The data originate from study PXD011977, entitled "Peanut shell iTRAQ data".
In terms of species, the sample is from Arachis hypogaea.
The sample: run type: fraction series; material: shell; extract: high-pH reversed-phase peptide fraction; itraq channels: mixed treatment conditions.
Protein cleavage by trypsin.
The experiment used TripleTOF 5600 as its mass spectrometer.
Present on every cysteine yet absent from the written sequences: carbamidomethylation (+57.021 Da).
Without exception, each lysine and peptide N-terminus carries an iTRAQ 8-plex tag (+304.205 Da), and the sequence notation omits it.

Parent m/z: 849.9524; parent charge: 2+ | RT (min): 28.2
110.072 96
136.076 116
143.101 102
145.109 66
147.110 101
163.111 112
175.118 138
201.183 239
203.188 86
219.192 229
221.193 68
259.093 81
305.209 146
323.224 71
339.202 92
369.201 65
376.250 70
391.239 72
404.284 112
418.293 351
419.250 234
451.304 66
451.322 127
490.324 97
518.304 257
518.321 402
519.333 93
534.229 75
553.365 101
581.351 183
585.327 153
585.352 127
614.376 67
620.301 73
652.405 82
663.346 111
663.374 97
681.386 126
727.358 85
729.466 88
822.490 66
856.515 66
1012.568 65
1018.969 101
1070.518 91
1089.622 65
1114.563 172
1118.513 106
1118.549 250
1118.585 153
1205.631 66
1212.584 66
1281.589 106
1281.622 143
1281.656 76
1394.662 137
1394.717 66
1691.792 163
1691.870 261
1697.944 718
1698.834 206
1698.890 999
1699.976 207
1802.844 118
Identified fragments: [(175.118, "y1 +R"), (585.327, "y5"), (1118.549, "y10"), (1281.622, "y11 +Y"), (418.293, "b1 +I"), (581.351, "b2 +Y"), (1114.563, "b7"), (553.365, "a2"), (1698.890, "parent"), (136.076, "immonium Y"), (305.209, "cleaved tag")]
Candidates, best first:
1. IYPFSSDIPAER	high, 90%
PTMs: only the fixed ones; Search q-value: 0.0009; From protein: Nucleotidyltransferase (Ahy_B09g099898, A0A444XV17); Protein's organism: Arachis hypogaea; Order not fixed by the main ion series: P3-D7, I8-E11